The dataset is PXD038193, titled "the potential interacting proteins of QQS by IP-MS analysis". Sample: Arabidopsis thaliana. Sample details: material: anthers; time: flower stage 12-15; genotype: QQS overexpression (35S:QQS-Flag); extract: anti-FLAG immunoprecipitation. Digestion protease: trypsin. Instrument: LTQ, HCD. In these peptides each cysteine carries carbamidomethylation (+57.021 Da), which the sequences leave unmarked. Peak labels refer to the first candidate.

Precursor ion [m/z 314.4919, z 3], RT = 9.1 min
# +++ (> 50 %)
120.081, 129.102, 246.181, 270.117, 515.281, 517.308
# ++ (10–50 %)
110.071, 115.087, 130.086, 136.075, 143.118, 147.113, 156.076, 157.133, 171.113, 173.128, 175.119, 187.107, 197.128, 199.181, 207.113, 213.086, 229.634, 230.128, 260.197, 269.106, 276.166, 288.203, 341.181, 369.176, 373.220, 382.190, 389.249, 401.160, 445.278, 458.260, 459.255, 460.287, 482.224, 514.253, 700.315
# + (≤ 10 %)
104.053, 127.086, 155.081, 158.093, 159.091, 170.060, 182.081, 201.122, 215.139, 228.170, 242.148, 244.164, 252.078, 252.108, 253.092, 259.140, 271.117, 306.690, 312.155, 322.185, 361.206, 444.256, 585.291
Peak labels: 175.119 -> y1, 585.291 -> y4, 700.315 -> y5, 242.148 -> b3, 158.093 -> y1-NH3, 115.087 -> a2, 110.071 -> imm H
Proposed sequence: AAVDLCHR - 50%
Observed mass: 940.454 Da